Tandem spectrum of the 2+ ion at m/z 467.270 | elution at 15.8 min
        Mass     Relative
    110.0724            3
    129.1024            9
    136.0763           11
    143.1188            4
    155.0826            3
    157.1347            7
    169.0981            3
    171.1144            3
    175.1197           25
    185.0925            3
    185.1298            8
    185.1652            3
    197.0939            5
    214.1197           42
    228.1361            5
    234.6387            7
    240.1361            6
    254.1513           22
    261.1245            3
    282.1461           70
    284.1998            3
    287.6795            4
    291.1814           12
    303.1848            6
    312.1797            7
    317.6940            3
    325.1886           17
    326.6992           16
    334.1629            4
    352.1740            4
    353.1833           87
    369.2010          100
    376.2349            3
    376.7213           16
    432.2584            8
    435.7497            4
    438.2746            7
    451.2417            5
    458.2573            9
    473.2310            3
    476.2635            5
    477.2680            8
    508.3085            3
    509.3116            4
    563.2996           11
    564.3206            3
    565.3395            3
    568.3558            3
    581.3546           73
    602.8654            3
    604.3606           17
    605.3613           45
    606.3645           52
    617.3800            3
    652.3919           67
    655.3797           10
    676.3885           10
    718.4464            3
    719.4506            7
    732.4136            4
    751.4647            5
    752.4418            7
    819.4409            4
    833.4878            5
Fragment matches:
  110.0724 imm(H)
  143.1188 int. AV-CO
  155.0826 a2
  157.1347 int. AL-CO
  171.1144 int. AV
  175.1197 y1
  185.1298 int. AL
  234.6387 y4²⁺
  254.1513 a3
  282.1461 b3
  284.1998 int. VAL
  291.1814 y5²⁺
  312.1797 y2
  325.1886 a4
  326.6992 y6²⁺
  352.1740 y3-NH3
  353.1833 b4
  369.2010 y3
  376.2349 y7²⁺
  451.2417 y4-NH3
  565.3395 b6
  581.3546 y5
  652.3919 y6
  751.4647 y7
Putative peptide: [-17.0265]-QAVALVGHR
Chance of being right: 99%
Modified residues: cyclisation to pyroglutamate on the N-terminus
Calculated mass: 932.5192 Da
Intensity explained: 61%
Bond coverage: 7 of 8
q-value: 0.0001
Protein: Probable nicotinate-nucleotide pyrophosphorylase [carboxylating] (DEACI_0556, A0A8S0WE80)
Location: 224-232
Taxon: Acididesulfobacillus acetoxydans

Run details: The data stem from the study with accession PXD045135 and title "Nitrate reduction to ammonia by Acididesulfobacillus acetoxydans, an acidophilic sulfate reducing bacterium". Sample: Acididesulfobacillus acetoxydans. Peptides were produced with trypsin as the protease. The instrument was Orbitrap Exploris 480, and the fragmentation method was HCD.